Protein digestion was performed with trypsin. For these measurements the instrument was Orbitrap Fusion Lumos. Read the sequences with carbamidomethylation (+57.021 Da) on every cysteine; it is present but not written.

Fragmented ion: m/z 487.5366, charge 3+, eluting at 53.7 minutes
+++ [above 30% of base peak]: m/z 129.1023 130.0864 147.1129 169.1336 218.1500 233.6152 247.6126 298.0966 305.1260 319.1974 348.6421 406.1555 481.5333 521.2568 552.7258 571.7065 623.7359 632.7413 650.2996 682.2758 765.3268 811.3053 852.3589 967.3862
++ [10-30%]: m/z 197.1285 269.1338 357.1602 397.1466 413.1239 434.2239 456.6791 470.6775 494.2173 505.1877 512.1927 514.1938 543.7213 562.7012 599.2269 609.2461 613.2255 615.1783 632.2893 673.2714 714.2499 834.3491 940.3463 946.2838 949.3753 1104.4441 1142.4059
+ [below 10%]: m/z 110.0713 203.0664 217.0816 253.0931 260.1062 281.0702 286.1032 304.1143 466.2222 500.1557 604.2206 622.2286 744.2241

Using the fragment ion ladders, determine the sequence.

The precursor at m/z 487.5366, charge 3+, has a neutral mass of 1459.588 Da.

From a start of water plus a proton (19.018), the y ions read from the C-terminal end:
y1 147.1129: +128.0951 = K
y2 218.1500: +71.0371 = A
y3 319.1974: +101.0474 = T
y4 434.2239: +115.0265 = D
y5 521.2568: +87.0329 = S
y6 650.2996: +129.0428 = E
y7 765.3268: +115.0272 = D
y8 852.3589: +87.0321 = S
y9 967.3862: +115.0273 = D
y10 1104.4441: +137.0579 = H
What is left from the last y ion to MH+: 356.15 = a stretch of undetermined residues

Beginning at a proton (1.007), read the b ions from the N-terminus:
b2 197.1285: +196.1212 = a gap that may be P + V (this step gives no order)
b3 357.1602: +160.0317 = C(+57.02)
b4 494.2173: +137.0571 = H
b5 609.2461: +115.0288 = D
b7 811.3053: +202.0592 = a gap that may be A + M, or D + S (this step gives no order)
b8 940.3463: +129.0410 = E
b10 1142.4059: +202.0596 = a gap that may be A + M, or D + S (this step gives no order)
From the last b ion to the whole peptide (MH+, less water): 300.18 = a stretch of undetermined residues

Combined: <gap 196.1212>CHDSDESDTAK. These steps give only the mass of each gap.

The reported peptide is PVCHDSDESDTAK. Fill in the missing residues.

- PV: calculated 196.121, observed 196.1212
Its calculated mass is 1459.589 Da, and the precursor gives 1459.588.

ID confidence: 99%
Fragment assignments: y11²⁺ at 632.7413, y8 at 852.3589, b5²⁺ at 305.1260, y12²⁺ at 682.2758, a2 at 169.1336, y9 at 967.3862, y5 at 521.2568, y7 at 765.3268, b7²⁺ at 406.1555, y6 at 650.2996, y3 at 319.1974, y10²⁺ at 552.7258, y1 at 147.1129, parent-H2O³⁺ at 481.5333, b10²⁺ at 571.7065, b6²⁺ at 348.6421, y1-H2O at 129.1023, y1-NH3 at 130.0864, b7 at 811.3053, b4²⁺ at 247.6126, y11-H2O²⁺ at 623.7359, y2 at 218.1500, internal CH at 298.0966, y10 at 1104.4441, b11-H2O²⁺ at 613.2255, b8²⁺ at 470.6775, b8 at 940.3463, y6-H2O at 632.2893, b2 at 197.1285, b10-H2O²⁺ at 562.7012, y4 at 434.2239, b4 at 494.2173, internal CHD at 413.1239, internal VCHD at 512.1927, y12-H2O²⁺ at 673.2714, b9²⁺ at 514.1938, b5 at 609.2461, y9-H2O at 949.3753, b3 at 357.1602, b10 at 1142.4059, y8-H2O at 834.3491, b9-H2O²⁺ at 505.1877, b7-H2O²⁺ at 397.1466, y10-H2O²⁺ at 543.7213, a4 at 466.2222, internal DS at 203.0664, internal VC at 260.1062, imm(H) at 110.0713, internal SDT-H2O at 286.1032, internal HD at 253.0931, b11²⁺ at 622.2286, internal SDT at 304.1143, internal CHDS at 500.1557, internal ES at 217.0816